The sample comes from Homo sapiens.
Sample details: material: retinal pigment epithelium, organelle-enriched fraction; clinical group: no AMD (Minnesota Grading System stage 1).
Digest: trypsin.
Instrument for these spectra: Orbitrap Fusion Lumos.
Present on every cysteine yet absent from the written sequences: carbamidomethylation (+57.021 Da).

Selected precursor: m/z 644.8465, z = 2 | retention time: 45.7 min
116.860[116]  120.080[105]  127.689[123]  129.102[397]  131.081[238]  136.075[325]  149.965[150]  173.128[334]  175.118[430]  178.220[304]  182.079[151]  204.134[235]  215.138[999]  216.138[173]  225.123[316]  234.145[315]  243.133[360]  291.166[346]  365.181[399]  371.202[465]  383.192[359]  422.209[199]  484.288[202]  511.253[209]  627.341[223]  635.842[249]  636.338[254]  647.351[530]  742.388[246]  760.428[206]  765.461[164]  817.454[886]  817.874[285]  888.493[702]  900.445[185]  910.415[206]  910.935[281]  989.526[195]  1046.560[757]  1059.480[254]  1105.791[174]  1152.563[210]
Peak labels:
129.102  y1-18
136.075  Y immonium
215.138  a2
225.123  b2-18
234.145  y2
243.133  b2
371.202  y3
383.192  b4-18
484.288  y4
511.253  b6-18
635.842  p-18^2
636.338  p-17^2
647.351  y5
760.428  y6
817.454  y7
888.493  y8
1046.560  y10
Best match: ELGTAGLYLHSK
Assignment confidence: very strong, 99%
Runners-up: none found
Molecular formula: C58H93N15O18; Calculated mass: 1287.6823 Da; Mass error: -3.0 ppm; Backbone bonds with an ion: 8 of 11; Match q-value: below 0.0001; Order taken from the database: E1-L2, G3-T4, S11-K12